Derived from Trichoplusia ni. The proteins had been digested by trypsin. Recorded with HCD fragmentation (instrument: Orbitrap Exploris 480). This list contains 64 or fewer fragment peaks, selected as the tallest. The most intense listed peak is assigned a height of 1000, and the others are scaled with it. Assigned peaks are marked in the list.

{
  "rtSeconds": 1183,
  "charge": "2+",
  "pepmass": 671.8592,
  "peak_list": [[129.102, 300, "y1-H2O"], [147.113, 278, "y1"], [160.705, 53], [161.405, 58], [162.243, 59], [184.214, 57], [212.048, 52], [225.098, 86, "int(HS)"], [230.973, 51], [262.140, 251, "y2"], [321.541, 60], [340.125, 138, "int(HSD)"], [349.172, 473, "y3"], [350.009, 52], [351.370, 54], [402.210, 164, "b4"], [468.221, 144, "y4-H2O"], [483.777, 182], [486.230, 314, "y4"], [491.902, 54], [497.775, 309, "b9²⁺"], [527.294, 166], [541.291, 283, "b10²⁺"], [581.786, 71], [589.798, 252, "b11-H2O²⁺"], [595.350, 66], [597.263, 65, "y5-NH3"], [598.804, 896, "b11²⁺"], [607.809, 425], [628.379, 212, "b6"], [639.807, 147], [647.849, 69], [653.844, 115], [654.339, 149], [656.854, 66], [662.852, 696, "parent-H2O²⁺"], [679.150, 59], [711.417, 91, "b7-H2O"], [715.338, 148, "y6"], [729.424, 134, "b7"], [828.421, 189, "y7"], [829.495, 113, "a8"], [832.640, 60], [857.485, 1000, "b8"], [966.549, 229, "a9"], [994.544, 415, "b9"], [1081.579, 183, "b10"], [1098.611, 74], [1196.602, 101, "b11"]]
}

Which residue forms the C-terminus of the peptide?
K, lysine.

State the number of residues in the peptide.
Its length is 12 residues.

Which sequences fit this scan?
* SSARILTQHSDK, probability 0.99

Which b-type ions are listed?
b4, b6, b7, b8, b9, b10 and b11.